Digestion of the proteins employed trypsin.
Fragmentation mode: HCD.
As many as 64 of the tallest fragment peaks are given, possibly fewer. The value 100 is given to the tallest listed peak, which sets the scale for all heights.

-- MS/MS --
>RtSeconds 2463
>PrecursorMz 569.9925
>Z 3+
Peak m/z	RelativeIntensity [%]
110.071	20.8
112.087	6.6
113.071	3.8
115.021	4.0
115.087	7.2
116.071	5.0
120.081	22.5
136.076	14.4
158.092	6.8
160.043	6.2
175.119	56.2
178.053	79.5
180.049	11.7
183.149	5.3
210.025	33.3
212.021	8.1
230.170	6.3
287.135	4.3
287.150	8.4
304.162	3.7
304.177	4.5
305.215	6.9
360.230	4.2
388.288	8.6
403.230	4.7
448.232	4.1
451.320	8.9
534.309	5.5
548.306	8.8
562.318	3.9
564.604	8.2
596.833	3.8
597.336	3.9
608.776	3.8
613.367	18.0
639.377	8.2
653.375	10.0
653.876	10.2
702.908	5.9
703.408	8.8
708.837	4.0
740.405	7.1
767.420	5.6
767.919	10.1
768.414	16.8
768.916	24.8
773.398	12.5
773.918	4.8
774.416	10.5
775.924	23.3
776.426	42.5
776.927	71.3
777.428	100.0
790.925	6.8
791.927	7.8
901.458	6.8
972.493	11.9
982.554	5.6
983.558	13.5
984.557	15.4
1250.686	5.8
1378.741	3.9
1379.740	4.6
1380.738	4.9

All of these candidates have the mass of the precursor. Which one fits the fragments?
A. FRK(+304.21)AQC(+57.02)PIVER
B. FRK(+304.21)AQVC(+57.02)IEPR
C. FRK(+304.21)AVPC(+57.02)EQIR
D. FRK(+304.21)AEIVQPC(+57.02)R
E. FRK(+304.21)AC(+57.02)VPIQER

A
Looking at matched b and y ions, we get 12 for A, 7 for B, 6 for C, 6 for D and 7 for E.

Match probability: 0.99
Annotation: 112.087 (immonium R-17), 120.081 (immonium F), 158.092 (y_1-17), 175.119 (y_1), 287.135 (y_2-17), 287.150 (b_2-17), 304.162 (y_2), 304.177 (b_2), 305.215 (whole tag), 360.230 (b_3-17^2), 403.230 (y_3), 548.306 (b_6^2), 596.833 (b_7^2), 597.336 (b_7^2 isotope), 613.367 (y_5), 653.375 (b_8^2), 653.876 (b_8^2 isotope), 702.908 (b_9^2), 703.408 (b_9^2 isotope), 773.398 (y_6), 901.458 (y_7), 972.493 (y_8)